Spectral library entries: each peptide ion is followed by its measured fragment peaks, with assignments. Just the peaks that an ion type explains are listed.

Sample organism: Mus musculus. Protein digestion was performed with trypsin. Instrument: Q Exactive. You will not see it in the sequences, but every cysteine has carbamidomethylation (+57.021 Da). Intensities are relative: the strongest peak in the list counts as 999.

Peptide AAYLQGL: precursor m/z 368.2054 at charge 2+
132.102,322 y1;136.076,999 imm(Y);143.082,48 b2
189.124,202 y2;299.172,112 y3-18;306.145,390 b3
Chance of being right: 90%

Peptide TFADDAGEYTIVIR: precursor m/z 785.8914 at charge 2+
136.076,63 imm(Y);175.119,160 y1;187.072,50 int(AD)
219.113,32 int(FA);221.128,999 a2;249.124,278 b2
271.176,31 y2-17;288.203,213 y2;302.098,120 int(ADD)
320.160,50 b3;387.271,177 y3;500.356,59 y4
601.403,166 y5;764.465,364 y6;893.513,110 y7
950.530,823 y8;1021.570,428 y9;1136.599,303 y10
1251.617,314 y11;1322.661,597 y12
Chance of being right: 99%

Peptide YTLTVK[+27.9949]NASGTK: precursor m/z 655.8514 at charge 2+
136.076,350 imm(Y);187.144,129 int(TL-28);197.128,57 int(TL-18)
215.138,81 int(TL);237.123,429 a2;247.108,468 b2-18
265.118,312 b2;271.139,84 int(K[+27.9949]N);305.181,68 y3
392.214,244 y4;463.249,112 y5;577.294,314 y6
733.383,736 y7;832.452,639 y8;933.497,999 y9
1028.577,95 y10-18;1046.582,400 y10
Chance of being right: 90%

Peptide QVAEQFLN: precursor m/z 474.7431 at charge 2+
133.061,999 y1;200.139,169 a2;201.087,230 int(AE)
211.106,93 b2-17;228.135,140 b2;229.118,104 y2-17
240.098,124 int(EQ-18);246.144,113 y2;258.108,224 int(EQ)
276.133,230 int(QF);299.172,142 b3;329.146,447 int(AEQ)
410.204,395 b4-18;411.186,127 b4-17;428.213,126 b4
538.261,436 b5-18;556.272,564 b5;686.316,154 b6-17
Chance of being right: 99%